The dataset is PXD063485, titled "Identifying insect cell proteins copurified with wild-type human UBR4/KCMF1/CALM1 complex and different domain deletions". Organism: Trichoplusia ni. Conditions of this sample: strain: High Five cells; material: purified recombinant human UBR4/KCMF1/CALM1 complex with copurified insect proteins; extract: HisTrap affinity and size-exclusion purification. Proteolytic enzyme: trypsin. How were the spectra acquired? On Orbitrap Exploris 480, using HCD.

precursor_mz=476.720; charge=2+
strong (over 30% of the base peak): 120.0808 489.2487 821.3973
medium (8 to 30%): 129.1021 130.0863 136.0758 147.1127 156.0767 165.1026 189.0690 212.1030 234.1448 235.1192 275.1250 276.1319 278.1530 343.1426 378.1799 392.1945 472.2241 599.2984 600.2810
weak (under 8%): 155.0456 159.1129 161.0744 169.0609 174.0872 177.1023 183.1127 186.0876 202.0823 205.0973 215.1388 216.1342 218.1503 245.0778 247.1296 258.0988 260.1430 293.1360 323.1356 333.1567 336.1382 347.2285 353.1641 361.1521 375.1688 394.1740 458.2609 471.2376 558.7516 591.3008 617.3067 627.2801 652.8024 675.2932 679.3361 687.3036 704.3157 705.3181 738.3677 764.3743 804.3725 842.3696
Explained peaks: y1 +K at 147.1127, y2 +M at 278.1530, y3 +N at 392.1945, y4 +P at 489.2487, y5 +Q at 617.3067, y6 +F at 764.3743, y7 +G at 821.3973, b2 +MG at 189.0690, b3 +F at 336.1382, b6 +QPN at 675.2932, y1-H2O at 129.1021, y1-NH3 at 130.0863, y2-H2O at 260.1430, y3-NH3 at 375.1688, y4-H2O at 471.2376, y4-NH3 at 472.2241, y5-NH3 at 600.2810, y7-NH3 at 804.3725, a2 at 161.0744, internal-GF-CO at 177.1023, internal-GF at 205.0973, internal-PN at 212.1030, internal-FQ at 276.1319, internal-GFQ at 333.1567, internal-PNM at 343.1426, imm(F) at 120.0808
First choice: MGFQPNMK
Chance of being right: 0.99
Molecular formula: C41H65N11O11S2; Calculated monoisotopic mass: 951.4306 Da; Bonds covered: 7 of 7; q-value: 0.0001